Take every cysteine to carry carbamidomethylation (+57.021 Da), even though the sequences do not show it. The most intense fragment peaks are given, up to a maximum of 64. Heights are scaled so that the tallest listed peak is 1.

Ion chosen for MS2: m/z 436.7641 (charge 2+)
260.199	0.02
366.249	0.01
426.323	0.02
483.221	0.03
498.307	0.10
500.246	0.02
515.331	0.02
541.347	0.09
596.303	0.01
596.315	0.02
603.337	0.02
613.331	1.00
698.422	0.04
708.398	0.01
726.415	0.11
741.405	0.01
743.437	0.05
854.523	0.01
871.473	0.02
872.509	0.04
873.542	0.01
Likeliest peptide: LRIDDLK 98%
Modified residues: none; Chemical formula: C38H69N11O12; Theoretical neutral mass: 871.5127 Da; Error: +1.1 ppm; Share of listed intensity explained: 80%; Cleavages seen: 4 of 6; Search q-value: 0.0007; Order taken from the database: L1-R2, I3-D4
Fragment ions:
m/z 260.20: y2
m/z 366.25: b3-NH3
m/z 498.31: b4
m/z 500.25: int RIDD
m/z 596.30: b5-NH3
m/z 603.34: y5
m/z 613.33: b5
m/z 698.42: a6
m/z 726.42: b6

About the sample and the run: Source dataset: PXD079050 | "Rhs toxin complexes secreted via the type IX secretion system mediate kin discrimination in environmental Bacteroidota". The origin of the sample is Chryseobacterium nematophagum. Conditions of this sample: material: culture supernatant (secreted proteins); time: overnight culture; extract: TCA precipitation. The digest was prepared with trypsin. Mass spectrometer used: timsTOF HT.